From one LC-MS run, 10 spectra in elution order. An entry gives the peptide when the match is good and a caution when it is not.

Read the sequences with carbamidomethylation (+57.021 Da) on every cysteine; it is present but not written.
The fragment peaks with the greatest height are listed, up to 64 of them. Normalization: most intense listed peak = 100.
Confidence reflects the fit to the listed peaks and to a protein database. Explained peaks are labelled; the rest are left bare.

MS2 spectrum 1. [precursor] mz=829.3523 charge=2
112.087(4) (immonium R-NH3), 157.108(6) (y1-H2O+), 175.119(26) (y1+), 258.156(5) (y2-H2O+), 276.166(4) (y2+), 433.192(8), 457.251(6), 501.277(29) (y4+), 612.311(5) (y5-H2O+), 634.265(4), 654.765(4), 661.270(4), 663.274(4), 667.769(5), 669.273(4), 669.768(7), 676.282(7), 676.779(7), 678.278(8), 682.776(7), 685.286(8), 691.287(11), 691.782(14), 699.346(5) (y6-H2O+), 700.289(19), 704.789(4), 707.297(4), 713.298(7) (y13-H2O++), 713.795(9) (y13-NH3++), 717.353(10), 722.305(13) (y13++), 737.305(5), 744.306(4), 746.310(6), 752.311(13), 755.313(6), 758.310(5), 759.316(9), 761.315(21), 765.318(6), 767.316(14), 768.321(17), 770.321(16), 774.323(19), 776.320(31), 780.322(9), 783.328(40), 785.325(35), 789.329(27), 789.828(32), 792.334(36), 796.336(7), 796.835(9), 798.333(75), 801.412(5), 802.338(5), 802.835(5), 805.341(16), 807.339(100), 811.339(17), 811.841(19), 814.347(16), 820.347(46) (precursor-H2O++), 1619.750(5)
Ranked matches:
#1 VDNSSLTGESEPQTR, carrying a calcium ion in place of two protons (+37.947 Da) at an undetermined site | toss-up
Neutral mass: 1656.690 Da

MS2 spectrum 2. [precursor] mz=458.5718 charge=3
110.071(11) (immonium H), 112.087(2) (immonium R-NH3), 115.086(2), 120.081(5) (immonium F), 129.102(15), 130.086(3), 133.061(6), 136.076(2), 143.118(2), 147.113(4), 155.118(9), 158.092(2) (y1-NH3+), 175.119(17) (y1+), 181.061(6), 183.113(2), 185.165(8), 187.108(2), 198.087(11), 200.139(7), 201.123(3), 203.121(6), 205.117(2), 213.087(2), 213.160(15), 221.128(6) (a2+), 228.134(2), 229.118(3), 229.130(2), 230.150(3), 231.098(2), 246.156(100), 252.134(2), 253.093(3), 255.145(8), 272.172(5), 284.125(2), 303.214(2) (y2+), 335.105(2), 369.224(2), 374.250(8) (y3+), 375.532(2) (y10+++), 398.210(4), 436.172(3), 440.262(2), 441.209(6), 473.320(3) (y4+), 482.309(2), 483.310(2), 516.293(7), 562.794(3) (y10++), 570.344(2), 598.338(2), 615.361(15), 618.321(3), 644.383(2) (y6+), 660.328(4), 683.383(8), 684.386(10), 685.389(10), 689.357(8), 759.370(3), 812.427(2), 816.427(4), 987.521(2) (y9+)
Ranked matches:
#1 TFHDLDGNVAKR via the M+1 peak | very likely
Modifications: none
Calculated mass: 1371.6895 Da
Neutral mass: 1372.694 Da (M+1 peak)

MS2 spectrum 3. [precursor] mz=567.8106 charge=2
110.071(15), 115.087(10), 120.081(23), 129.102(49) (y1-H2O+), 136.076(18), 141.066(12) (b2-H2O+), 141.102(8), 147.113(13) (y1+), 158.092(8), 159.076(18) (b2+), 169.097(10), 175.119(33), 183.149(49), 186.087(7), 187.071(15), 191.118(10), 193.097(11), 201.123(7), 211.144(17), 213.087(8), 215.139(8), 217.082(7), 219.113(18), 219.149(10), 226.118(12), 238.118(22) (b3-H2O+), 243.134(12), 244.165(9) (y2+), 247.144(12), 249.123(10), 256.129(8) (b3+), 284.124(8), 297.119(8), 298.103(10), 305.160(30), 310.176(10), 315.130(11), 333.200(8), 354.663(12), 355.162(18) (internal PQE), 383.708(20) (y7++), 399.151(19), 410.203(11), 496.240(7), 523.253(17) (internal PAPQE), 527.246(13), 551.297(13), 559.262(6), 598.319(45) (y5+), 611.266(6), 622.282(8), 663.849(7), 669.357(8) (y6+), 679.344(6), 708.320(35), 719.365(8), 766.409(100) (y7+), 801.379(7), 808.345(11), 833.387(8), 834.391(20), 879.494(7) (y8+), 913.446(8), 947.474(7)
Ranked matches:
#1 ASPLPAPQEPK | near certain
Modifications: none
Calculated mass: 1133.6081 Da
Neutral mass: 1133.607 Da

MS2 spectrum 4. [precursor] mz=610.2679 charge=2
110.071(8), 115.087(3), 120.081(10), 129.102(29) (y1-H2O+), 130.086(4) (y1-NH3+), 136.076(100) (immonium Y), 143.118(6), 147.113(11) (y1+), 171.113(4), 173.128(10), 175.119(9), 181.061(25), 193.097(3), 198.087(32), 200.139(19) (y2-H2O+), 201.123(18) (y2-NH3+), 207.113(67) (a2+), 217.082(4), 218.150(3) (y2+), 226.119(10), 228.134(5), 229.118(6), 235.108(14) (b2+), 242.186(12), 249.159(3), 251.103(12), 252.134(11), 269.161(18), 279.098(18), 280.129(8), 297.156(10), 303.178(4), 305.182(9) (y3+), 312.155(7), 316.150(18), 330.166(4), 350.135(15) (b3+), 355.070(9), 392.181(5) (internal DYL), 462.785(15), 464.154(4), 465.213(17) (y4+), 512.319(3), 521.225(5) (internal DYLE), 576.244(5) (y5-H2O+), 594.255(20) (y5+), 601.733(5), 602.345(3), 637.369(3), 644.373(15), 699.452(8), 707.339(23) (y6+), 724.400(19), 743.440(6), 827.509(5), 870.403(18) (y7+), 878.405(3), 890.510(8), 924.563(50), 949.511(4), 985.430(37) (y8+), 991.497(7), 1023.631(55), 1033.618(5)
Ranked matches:
#1 AYDYLECSAK | near certain
Modifications: only the fixed ones
Calculated mass: 1218.5227 Da
Neutral mass: 1218.521 Da

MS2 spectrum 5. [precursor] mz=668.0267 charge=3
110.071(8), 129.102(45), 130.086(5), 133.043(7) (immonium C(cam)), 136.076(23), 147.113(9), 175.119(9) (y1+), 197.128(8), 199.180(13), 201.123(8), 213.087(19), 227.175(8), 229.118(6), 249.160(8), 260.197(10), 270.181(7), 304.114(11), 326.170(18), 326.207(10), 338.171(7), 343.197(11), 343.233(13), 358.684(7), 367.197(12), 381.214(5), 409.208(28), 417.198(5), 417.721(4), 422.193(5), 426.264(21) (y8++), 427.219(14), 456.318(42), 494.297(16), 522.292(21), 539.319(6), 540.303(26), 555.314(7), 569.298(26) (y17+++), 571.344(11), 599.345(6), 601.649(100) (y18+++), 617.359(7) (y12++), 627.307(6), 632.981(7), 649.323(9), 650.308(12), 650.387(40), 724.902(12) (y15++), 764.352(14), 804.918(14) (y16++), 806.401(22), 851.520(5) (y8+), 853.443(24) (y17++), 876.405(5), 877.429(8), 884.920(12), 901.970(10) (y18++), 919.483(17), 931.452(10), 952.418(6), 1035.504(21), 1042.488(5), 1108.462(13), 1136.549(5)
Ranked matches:
#1 KAPPCGASPGLDGGPLRPVR | very likely
Modifications: only the fixed ones
Calculated mass: 2001.0578 Da
Neutral mass: 2001.058 Da

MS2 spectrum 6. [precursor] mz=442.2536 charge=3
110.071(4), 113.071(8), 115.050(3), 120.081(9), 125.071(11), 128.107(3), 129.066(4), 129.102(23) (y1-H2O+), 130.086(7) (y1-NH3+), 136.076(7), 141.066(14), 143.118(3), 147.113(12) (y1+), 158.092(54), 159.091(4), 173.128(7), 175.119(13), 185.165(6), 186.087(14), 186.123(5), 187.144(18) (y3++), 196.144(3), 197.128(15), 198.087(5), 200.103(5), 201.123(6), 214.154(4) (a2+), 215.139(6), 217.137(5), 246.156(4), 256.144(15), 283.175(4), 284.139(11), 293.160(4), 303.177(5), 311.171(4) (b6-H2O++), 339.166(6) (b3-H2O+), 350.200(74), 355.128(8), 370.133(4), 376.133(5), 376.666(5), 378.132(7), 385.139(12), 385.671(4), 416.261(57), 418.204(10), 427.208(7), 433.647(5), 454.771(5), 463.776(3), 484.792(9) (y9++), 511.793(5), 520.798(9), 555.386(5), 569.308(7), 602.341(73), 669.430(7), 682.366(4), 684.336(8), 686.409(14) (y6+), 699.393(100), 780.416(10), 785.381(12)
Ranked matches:
#1 QIDPGKPESILK | toss-up
Neutral mass: 1323.739 Da

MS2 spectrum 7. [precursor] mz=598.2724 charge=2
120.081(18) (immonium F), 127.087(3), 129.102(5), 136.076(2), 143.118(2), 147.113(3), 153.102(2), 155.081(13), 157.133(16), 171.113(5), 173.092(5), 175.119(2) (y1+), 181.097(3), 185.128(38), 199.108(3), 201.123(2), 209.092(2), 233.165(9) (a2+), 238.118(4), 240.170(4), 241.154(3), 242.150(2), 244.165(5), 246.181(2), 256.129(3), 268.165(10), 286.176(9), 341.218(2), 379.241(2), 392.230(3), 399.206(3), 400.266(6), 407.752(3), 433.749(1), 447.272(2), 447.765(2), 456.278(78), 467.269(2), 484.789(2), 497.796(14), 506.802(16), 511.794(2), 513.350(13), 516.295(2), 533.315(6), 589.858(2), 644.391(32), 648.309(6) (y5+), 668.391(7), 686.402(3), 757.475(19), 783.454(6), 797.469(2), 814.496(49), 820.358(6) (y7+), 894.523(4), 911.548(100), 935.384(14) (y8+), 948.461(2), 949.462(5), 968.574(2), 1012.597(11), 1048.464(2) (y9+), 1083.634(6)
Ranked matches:
#1 FLDGDGWTER | likely
Neutral mass: 1194.530 Da

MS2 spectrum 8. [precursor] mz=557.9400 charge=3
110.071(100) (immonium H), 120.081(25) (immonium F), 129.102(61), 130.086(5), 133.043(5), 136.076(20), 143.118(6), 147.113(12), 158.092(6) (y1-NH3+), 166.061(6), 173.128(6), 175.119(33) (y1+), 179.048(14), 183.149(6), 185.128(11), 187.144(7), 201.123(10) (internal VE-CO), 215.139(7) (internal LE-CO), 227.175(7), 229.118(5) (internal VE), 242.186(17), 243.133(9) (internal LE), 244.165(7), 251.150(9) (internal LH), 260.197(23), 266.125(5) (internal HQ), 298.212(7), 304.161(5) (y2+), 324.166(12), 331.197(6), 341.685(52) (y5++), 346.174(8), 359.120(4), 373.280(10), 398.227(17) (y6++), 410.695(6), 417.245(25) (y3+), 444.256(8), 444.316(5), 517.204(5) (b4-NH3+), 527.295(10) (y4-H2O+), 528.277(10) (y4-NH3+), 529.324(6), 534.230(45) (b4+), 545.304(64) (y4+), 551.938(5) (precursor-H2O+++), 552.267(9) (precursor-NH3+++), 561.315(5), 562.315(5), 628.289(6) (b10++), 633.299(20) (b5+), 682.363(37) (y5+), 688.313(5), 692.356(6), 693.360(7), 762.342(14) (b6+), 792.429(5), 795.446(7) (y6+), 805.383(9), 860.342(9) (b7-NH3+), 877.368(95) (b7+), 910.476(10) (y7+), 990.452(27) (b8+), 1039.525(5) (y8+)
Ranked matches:
#1 RDFDVEDLHQLER | near certain
Modifications: none
Calculated mass: 1670.8012 Da
Neutral mass: 1670.798 Da

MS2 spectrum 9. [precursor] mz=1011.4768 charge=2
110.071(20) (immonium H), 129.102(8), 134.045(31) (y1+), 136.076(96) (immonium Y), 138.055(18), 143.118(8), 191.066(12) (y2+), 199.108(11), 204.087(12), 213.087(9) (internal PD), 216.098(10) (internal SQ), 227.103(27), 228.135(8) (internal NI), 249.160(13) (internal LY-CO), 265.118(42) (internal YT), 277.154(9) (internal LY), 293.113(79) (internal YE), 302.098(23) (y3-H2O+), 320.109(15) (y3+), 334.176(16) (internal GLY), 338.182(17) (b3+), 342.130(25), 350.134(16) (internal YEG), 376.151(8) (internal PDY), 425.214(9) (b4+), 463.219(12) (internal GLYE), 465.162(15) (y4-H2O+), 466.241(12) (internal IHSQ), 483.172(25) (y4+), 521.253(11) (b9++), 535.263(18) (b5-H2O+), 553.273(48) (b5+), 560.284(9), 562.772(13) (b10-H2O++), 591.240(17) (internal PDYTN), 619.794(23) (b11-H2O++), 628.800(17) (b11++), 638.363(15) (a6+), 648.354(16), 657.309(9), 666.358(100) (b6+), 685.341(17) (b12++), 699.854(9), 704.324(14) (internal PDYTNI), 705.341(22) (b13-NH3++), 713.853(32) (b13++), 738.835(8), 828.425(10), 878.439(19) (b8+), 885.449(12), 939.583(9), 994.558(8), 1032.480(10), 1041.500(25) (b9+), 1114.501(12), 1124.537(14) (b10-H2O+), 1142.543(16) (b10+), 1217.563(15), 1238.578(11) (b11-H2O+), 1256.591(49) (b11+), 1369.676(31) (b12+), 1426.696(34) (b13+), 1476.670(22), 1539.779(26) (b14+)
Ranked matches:
#1 SIHSQLPDYTNIGLYEGD | near certain
Modifications: none
Calculated mass: 2020.9378 Da
Neutral mass: 2020.939 Da

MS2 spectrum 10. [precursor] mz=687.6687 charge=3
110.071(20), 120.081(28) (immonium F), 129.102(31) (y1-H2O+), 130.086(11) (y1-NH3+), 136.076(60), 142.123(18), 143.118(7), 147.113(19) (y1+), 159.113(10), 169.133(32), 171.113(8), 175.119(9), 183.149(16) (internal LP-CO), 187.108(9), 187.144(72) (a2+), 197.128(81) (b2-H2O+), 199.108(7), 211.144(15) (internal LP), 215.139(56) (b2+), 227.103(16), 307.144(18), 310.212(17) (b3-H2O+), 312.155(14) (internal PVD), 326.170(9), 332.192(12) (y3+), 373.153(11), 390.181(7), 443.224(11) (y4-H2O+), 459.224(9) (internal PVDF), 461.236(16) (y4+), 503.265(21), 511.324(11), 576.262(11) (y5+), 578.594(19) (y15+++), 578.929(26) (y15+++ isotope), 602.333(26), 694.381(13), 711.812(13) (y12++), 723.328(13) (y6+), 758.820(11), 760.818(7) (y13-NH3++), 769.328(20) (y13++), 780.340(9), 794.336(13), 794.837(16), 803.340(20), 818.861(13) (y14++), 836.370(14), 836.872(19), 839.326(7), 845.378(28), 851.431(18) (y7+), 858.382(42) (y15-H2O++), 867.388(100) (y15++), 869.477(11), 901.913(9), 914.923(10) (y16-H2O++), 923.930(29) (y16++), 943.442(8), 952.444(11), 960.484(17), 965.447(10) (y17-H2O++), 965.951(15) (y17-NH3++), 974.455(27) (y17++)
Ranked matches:
#1 ITLPVDFVTADKFDENAK, carrying a potassium ion in place of a proton (+37.956 Da) at an undetermined site | very likely
Neutral mass: 2059.984 Da

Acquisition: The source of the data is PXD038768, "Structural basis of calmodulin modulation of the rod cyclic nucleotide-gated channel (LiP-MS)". The origin of the sample is Bos taurus. Sample details: material: rod outer segment membranes. Protein digestion was performed with trypsin. The measurements used Orbitrap Exploris 480 as the mass spectrometer and HCD for fragmentation.